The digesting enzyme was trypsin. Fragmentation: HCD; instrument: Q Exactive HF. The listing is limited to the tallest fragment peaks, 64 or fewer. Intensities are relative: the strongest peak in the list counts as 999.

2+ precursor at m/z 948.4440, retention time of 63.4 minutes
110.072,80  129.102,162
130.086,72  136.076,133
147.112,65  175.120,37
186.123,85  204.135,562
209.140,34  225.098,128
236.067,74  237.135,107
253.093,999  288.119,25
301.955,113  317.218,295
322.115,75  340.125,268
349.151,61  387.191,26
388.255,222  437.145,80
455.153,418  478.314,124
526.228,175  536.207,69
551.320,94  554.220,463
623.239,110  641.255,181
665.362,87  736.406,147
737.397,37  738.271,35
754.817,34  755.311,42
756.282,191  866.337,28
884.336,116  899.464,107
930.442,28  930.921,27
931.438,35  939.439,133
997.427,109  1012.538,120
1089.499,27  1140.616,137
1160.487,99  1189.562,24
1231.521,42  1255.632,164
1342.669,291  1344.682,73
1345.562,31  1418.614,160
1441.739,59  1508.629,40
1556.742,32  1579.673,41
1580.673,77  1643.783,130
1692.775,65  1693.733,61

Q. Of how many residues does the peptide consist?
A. The peptide has 17 residues.

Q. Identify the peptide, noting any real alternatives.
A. DHSDVSN[Deamidated]QLYANYAIGK 0.99

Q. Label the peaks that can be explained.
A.
m/z 110.072: Imm-H
m/z 129.102: y1-18
m/z 130.086: y1-17
m/z 136.076: Imm-Y
m/z 147.112: y1
m/z 186.123: y2-18
m/z 204.135: y2
m/z 225.098: a2
m/z 253.093: b2
m/z 317.218: y3
m/z 322.115: b3-18
m/z 340.125: b3
m/z 349.151: internal-YAN
m/z 388.255: y4
m/z 437.145: b4-18
m/z 455.153: b4
m/z 526.228: a5
m/z 536.207: b5-18
m/z 551.320: y5
m/z 554.220: b5
m/z 623.239: b6-18
m/z 641.255: b6
m/z 665.362: y6
m/z 736.406: y7
m/z 738.271: b7-18
m/z 754.817: b13^2
m/z 756.282: b7
m/z 866.337: b8-18
m/z 884.336: b8
m/z 899.464: y8
m/z 939.439: parent-18^2
m/z 997.427: b9
m/z 1012.538: y9
m/z 1140.616: y10
m/z 1160.487: b10
m/z 1231.521: b11
m/z 1255.632: y11
m/z 1342.669: y12
m/z 1345.562: b12
m/z 1441.739: y13
m/z 1508.629: b13
m/z 1556.742: y14
m/z 1579.673: b14
m/z 1580.673: b14 13C
m/z 1643.783: y15
m/z 1692.775: b15

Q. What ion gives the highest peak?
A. m/z 253.093 is due to b2, that is, the first 2 residues (DH), charge 1+.